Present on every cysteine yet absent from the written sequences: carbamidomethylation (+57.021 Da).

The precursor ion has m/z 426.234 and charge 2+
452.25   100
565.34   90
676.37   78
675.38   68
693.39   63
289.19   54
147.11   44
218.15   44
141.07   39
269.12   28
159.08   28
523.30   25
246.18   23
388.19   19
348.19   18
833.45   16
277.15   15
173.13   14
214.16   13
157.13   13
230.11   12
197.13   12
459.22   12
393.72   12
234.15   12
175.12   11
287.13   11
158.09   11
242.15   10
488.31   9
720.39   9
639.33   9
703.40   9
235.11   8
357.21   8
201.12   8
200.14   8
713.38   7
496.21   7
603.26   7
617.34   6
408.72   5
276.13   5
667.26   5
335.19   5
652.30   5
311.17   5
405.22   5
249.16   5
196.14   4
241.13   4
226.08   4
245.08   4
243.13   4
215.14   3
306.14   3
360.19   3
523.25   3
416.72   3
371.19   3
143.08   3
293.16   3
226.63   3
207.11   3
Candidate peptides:
#1 GTQIYAAK | very high
Mods: none
Monoisotopic mass: 850.4549 Da
Share of listed intensity explained: 64%
Cleavages seen: 6 of 7
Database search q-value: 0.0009
Protein: Activating signal cointegrator 1 complex subunit 3 (Ascc3, E9PZJ8)
Order not shown by the fragments: G1-T2
Marked peaks: [(141.07, "b2-H2O"), (143.08, "int AA"), (147.11, "y1"), (159.08, "b2"), (200.14, "y2-H2O"), (201.12, "y2-NH3"), (207.11, "int YA-CO"), (214.16, "int QI-CO"), (218.15, "y2"), (226.63, "y4^2"), (230.11, "int TQ"), (235.11, "int YA"), (242.15, "int QI"), (249.16, "int IY-CO"), (269.12, "b3-H2O"), (277.15, "int IY"), (287.13, "b3"), (289.19, "y3"), (306.14, "int YAA"), (348.19, "int IYA"), (405.22, "int QIY"), (452.25, "y4"), (565.34, "y5"), (676.37, "y6-NH3"), (693.39, "y6")]

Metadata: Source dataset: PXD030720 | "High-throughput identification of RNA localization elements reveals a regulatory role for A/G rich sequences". Source organism: Mus musculus. Experimental condition: material: RNA pull-down eluate from differentiated neuronal cell lysate; extract: desthiobiotinylated RNA affinity purification. The proteins were cleaved with trypsin. The instrument in this experiment was Q Exactive HF. Fragment m/z values are singly charged equivalents where a charge could be assigned, and as recorded otherwise.